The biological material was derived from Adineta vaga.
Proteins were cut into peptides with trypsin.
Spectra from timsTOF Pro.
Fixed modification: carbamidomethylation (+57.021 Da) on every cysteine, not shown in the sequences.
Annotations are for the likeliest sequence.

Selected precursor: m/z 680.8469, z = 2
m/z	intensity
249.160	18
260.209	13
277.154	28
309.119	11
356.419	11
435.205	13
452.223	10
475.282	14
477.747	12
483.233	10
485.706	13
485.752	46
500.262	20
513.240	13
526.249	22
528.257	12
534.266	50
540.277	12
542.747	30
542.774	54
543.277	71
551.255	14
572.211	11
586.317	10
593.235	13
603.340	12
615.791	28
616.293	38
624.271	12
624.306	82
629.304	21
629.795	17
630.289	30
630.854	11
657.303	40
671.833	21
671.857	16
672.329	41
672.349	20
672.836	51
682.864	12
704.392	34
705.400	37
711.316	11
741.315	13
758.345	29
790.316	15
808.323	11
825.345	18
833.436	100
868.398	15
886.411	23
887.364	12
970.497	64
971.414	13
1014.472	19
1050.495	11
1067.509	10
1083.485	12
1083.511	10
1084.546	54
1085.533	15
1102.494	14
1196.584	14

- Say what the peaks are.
  475.282 y4
603.340 y5
704.392 y6
833.436 y7
970.497 y8
485.752 y8++
1084.546 y9
542.774 y9++
624.306 y10++
277.154 b2
528.257 b4
657.303 b5
758.345 b6
886.411 b7
1014.472 b8
551.255 b9++
586.317 y5-NH3
1067.509 y9-NH3
534.266 y9-NH3++
615.791 y10-NH3++
741.315 b6-NH3
868.398 b7-H2O
1083.485 b9-H2O
542.747 b9-NH3++
1196.584 b10-H2O
249.160 a2
500.262 a4
629.304 a5
671.833 precursor-H2O++
672.329 precursor-NH3++
543.277 y9++ isotope
616.293 y10-NH3++ isotope
672.836 precursor-NH3++ isotope

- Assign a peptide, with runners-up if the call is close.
  IYNHETQQSIK, 99%

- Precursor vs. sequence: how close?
  A theoretical m/z of 680.8464 puts the error at +0.7 ppm.

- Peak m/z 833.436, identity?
  mz=833.436; ion=y7; description=the last 7 residues (ETQQSIK), charge 1+

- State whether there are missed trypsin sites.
  None present.

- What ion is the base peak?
  That peak, m/z 833.436, is y7: the last 7 residues (ETQQSIK), charge 1+.